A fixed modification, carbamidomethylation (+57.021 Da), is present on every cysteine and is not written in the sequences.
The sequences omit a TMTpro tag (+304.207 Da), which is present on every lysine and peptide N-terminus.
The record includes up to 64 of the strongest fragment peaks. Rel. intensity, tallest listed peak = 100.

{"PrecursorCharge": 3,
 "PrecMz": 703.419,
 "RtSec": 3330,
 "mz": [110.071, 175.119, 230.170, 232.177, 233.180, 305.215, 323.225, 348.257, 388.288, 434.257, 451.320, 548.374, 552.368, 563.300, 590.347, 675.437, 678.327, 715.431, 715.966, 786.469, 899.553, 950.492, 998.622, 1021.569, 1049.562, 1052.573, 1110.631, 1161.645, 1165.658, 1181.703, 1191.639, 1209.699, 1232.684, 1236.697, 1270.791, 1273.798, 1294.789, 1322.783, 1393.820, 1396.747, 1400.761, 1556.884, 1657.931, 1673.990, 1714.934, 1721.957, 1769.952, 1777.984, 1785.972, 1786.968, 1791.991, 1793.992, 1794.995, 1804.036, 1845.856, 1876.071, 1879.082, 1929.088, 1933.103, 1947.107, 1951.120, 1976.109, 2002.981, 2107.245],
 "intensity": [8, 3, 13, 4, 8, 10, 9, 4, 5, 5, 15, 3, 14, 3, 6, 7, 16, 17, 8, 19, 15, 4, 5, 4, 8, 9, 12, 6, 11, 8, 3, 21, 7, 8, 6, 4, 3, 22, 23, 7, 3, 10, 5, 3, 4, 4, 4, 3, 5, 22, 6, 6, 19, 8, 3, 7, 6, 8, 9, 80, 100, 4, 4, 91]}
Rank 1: EEDKVLAYTK
Probability: 0.99
Theoretical neutral mass: 2107.2347 Da; Explained intensity: 30%; Protein match: Sortilin-related VPS10 domain containing receptor 2 (Sorcs2, D3ZW09); Position in protein: 259-268; Organism: Rattus norvegicus
Fragment ions: 451.320 (y1), 552.368 (y2), 715.431 (y3), 786.469 (y4), 899.553 (y5), 998.622 (y6), 715.966 (y7++), 434.257 (b1), 563.300 (b2), 678.327 (b3), 1110.631 (b4), 1209.699 (b5), 1322.783 (b6), 1393.820 (b7), 1556.884 (b8), 1657.931 (b9), 1181.703 (a5), 1294.789 (a6), 305.215 (intact tag)

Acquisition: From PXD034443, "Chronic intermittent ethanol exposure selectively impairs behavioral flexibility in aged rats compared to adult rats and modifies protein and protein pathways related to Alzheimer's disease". The specimen is from Rattus norvegicus. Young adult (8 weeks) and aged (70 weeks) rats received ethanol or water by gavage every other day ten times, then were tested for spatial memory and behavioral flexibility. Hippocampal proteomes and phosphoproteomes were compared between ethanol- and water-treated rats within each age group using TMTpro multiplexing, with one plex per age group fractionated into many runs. Sample details: material: hippocampus; time: aged (70 weeks old at start); tmt mix: ethanol gavage and water gavage rats; fraction: 2. The digestion used trypsin. Source instrument: Q Exactive HF.